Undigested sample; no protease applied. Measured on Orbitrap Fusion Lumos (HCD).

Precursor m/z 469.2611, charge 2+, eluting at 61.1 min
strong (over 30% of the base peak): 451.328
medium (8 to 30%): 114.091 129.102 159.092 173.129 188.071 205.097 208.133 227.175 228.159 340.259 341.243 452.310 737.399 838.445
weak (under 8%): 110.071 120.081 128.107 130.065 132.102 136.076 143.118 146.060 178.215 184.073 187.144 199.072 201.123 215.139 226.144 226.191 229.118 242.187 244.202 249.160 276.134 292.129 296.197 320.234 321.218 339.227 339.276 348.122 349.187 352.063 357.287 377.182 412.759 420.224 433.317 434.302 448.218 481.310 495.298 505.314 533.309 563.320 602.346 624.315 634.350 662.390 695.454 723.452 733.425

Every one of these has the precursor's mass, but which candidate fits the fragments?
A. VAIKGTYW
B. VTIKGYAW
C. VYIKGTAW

VTIKGYAW, labeled B.

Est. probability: 99%
Assigned peaks: {"y1": 205.097, "y6": 737.399, "imm W": 159.092, "a2": 173.129, "y7": 838.445, "b2": 201.123, "y5": 624.315, "b7": 733.425, "y2": 276.134, "imm Y": 136.076, "b6": 662.390, "b5-H2O": 481.310, "b3-H2O": 296.197}